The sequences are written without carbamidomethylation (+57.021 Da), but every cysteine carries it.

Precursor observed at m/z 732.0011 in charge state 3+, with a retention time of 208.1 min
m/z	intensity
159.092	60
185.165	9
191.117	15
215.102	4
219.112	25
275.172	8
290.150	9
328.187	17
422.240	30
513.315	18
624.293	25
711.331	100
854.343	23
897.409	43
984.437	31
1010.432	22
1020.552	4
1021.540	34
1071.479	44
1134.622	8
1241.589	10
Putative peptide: FAAFCQEVGLSSWSSDFGAK
Match confidence: 0.99
Mods: only the fixed ones
Elemental formula: C99H140N24O31S
Calculated mass: 2192.9837 Da
Error: -1.0 ppm
Bonds covered: 12 of 19
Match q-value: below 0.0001
Source protein: Uncharacterized protein (PP_5467, A0A140FW16)
Residues: 335-354
Species: Pseudomonas putida
Precursor neutral mass: 2192.981 Da
Residues the ladder does not order: F1-A2, F4-E7, S15-D16, G18-K20
Assigned peaks: y3 (275.172) | y4 (422.240) | y6 (624.293) | y7 (711.331) | y8 (897.409) | y9 (984.437) | y10 (1071.479) | y12 (1241.589) | b2 (219.112) | b3 (290.150) | b7 (854.343) | b9 (1010.432) | a2 (191.117) | immonium W (159.092)

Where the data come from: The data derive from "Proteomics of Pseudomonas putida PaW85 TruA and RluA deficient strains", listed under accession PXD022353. Material from Pseudomonas putida KT2440 was analysed. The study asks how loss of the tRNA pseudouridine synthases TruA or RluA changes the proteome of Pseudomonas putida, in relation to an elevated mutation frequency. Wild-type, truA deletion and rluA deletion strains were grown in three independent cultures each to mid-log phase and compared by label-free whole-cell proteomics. Recorded for this sample: strain: PaW85 (KT2440 isogenic); material: whole cells; genotype: wild type; medium: M9 glucose + casamino acids; time: mid-log phase. The protease used was trypsin. Mass spectrometer used: LTQ Orbitrap XL.